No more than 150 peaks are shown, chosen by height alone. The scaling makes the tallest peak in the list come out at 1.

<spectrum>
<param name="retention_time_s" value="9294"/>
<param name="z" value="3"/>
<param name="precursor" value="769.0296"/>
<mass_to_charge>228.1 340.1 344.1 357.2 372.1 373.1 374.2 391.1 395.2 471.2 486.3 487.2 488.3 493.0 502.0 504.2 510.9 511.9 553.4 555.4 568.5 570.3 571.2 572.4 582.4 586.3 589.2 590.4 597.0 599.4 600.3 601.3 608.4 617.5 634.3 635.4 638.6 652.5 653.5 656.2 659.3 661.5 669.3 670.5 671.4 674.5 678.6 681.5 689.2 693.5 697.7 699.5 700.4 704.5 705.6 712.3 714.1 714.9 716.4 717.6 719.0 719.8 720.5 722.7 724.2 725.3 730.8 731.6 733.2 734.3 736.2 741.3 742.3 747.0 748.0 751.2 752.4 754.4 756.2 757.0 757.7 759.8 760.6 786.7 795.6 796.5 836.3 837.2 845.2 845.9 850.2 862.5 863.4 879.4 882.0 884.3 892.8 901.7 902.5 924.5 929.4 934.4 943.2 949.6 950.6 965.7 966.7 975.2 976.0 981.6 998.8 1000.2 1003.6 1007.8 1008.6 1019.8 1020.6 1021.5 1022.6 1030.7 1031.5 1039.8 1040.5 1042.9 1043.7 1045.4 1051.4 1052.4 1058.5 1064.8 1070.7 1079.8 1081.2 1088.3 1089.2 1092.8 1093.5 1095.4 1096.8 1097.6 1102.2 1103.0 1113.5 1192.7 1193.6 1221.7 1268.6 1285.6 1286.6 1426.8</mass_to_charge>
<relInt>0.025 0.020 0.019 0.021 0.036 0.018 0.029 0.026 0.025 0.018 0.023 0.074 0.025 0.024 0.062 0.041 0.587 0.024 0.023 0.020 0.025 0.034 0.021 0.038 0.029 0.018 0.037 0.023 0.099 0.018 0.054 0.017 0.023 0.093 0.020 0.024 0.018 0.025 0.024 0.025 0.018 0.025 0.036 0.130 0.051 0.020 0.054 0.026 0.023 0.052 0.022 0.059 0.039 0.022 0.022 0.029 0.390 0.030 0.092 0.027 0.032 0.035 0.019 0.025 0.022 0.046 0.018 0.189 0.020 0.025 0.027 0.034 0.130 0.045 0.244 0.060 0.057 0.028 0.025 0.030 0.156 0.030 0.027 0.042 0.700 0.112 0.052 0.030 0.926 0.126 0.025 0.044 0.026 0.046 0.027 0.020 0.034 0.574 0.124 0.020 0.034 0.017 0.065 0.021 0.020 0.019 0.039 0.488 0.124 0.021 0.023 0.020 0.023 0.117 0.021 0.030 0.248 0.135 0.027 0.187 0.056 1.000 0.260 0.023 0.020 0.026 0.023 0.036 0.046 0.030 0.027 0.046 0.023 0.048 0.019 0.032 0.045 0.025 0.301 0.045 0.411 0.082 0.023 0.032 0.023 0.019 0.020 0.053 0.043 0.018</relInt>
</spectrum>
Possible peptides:
  LNEM[+15.9949]IVYSFGDPSNNFKEGK | near certain, 99%
Modifications: oxidation on M4 | Molecular formula: C102H153N25O34S | Theoretical neutral mass: 2304.0732 Da | Precursor error: -2.7 ppm | Intensity explained: 55% | Stretches of unproven order: G10-D11, P12-N15, F16-K20
Peak assignments:
- 228.1: b2
- 357.2: b3
- 504.2: b4
- 510.9: y9(2+)
- 597.0: y11(2+)
- 608.4: y5
- 617.5: b5
- 670.5: y12(2+)
- 714.1: y13(2+)
- 716.4: b6
- 731.6: y19(3+)
- 795.6: y14(2+)
- 845.2: y15(2+)
- 879.4: b7
- 901.7: y16(2+)
- 975.2: y17(2+)
- 1020.6: y9
- 1021.5: y9+i
- 1030.7: y18-18(2+)
- 1039.8: y18(2+)
- 1096.8: y19(2+)
- 1113.5: b9
- 1192.7: y11
- 1193.6: y11+i
- 1285.6: b11
- 1286.6: b11+i

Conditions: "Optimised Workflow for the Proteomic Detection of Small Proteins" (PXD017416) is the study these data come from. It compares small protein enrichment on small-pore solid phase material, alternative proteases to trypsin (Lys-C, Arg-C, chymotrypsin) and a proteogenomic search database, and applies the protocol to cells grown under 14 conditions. Conditions of this sample: organism: Bacillus subtilis; strain: 168 trp+; material: cells; extract: Arg-C digest; method: LTQ Orbitrap Elite, CID. Digestion: trypsin. Method used for fragmentation: CID. Fragment tolerance: 0.5 m/z.